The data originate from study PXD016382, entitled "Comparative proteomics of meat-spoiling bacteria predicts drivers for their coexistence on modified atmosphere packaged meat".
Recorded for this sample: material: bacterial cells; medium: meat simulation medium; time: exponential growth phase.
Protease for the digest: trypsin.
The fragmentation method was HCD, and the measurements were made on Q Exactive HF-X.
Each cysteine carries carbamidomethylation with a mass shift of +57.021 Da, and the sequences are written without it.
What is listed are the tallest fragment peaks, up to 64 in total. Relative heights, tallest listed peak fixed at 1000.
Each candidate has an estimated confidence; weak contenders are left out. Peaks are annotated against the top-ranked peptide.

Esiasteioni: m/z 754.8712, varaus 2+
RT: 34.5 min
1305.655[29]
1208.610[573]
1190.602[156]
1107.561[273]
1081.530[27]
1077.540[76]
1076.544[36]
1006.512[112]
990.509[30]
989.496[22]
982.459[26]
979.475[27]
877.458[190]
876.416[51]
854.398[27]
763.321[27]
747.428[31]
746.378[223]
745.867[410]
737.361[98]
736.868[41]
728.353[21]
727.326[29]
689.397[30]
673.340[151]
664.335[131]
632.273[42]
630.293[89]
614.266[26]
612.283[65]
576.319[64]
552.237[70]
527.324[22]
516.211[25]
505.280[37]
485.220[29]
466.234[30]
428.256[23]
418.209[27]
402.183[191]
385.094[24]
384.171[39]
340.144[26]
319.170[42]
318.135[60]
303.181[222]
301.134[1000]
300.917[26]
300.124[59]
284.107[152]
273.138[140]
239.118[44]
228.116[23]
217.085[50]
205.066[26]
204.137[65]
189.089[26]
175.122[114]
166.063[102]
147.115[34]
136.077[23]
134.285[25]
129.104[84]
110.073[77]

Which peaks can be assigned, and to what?
175.122 -> y1+, 505.280 -> y5+, 576.319 -> y6+, 689.397 -> y7+, 1006.512 -> y10+, 1107.561 -> y11+, 1208.610 -> y12+, 673.340 -> y13++, 301.134 -> b2+, 402.183 -> b3+, 632.273 -> b5+, 763.321 -> b6+, 1190.602 -> y12-H2O+, 664.335 -> y13-H2O++, 384.171 -> b3-H2O+, 485.220 -> b4-H2O+, 614.266 -> b5-H2O+, 273.138 -> a2+, 745.867 -> precursor-H2O++, 239.118 -> int(HT), 110.073 -> imm. H, 136.077 -> imm. Y

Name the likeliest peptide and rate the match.
YHTTEMGLASSGVR
Confidence in the match: 0.99